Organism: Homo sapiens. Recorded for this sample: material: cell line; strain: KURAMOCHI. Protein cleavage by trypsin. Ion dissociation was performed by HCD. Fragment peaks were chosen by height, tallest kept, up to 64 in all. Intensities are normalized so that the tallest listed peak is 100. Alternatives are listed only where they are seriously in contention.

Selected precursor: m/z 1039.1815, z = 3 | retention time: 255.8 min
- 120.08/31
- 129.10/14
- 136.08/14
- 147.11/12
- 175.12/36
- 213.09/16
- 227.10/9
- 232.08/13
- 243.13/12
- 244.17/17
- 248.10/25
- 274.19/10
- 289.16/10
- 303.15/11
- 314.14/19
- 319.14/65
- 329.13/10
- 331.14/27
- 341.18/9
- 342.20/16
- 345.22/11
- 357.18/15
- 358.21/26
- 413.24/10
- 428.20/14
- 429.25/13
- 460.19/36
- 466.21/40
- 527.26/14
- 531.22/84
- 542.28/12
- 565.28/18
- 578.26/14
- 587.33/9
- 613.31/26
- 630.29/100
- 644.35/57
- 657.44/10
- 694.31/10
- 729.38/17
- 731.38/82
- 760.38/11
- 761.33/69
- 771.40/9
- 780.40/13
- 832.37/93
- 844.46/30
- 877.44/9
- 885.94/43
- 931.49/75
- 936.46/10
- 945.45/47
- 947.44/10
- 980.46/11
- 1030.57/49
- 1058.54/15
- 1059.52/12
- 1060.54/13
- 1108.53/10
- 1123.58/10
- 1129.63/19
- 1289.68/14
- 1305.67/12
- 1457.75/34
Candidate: [Carbamyl]-MGVEAVMALLEGTPDTPAC[Carbamidomethyl]VVSLSGNQAVR - near certain
Elemental formula: C130H219N37O45S3
Error: +2.5 ppm
Matched intensity: 68%
Backbone bonds with an ion: 21 of 29
Organism: Homo sapiens
Precursor neutral mass: 3114.523 Da
Peak annotations: {"y1": 175.12, "y2": 274.19, "y3": 345.22, "y6": 644.35, "y7": 731.38, "y8": 844.46, "y9": 931.49, "y10": 1030.57, "y11": 1129.63, "y14": 1457.75, "y14 2+": 729.38, "y17 2+": 885.94, "y18 2+": 936.46, "b2": 232.08, "b3": 331.14, "b4": 460.19, "b5": 531.22, "b6": 630.29, "b7": 761.33, "b8": 832.37, "b9": 945.45, "b10": 1058.54, "a3": 303.15, "internal-PD": 213.09, "internal-LE": 243.13, "internal-TPD": 314.14, "internal-PAC[Carbamidomethyl]": 329.13, "internal-GVEA": 357.18, "internal-LLEG": 413.24, "internal-PAC[Carbamidomethyl]V": 428.20, "internal-MALL": 429.25, "internal-PAC[Carbamidomethyl]VV": 527.26}